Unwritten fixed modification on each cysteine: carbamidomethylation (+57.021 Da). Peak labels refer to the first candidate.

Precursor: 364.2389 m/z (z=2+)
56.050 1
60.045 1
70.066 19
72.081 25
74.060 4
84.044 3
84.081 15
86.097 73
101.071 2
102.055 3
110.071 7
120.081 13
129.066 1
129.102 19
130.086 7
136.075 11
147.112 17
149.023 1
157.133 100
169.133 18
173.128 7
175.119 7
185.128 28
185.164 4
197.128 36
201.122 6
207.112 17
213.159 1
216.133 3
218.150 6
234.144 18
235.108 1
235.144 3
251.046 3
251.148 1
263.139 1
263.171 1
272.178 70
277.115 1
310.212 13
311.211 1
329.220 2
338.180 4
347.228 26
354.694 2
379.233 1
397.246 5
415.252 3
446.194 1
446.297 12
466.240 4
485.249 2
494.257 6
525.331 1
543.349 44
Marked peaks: a2 = 157.133 | imm. L/I = 86.097 | y5(2+) = 272.178 | y5 = 543.349 | PV internal = 197.128 | b2 = 185.128 | y3 = 347.228 | imm. V = 72.081 | y1-H2O = 129.102 | imm. P = 70.066 | PV-CO internal = 169.133 | y2 = 234.144 | y1 = 147.112 | imm. K-NH3 = 84.081 | LPV internal = 310.212 | y4 = 446.297 | IS-CO internal = 173.128 | y1-NH3 = 130.086 | IS internal = 201.122 | PVIS internal = 397.246 | VI-CO internal = 185.164 | y2-H2O = 216.133 | y3-H2O = 329.220 | y5-H2O(2+) = 263.171 | imm. S = 60.045 | VI internal = 213.159
Proposed peptide: ALPVISK
Reliability: almost certain
Monoisotopic mass: 726.4640 Da
Bond coverage: 5 of 6
Protein match: Eukaryotic translation initiation factor 3 subunit C (A0A7M7QF20)
Residues: 87-93
Order taken from the database: A1-L2

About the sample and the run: Species: Nasonia vitripennis. The protein sample was treated with trypsin for digestion. MS/MS acquired on Q Exactive HF.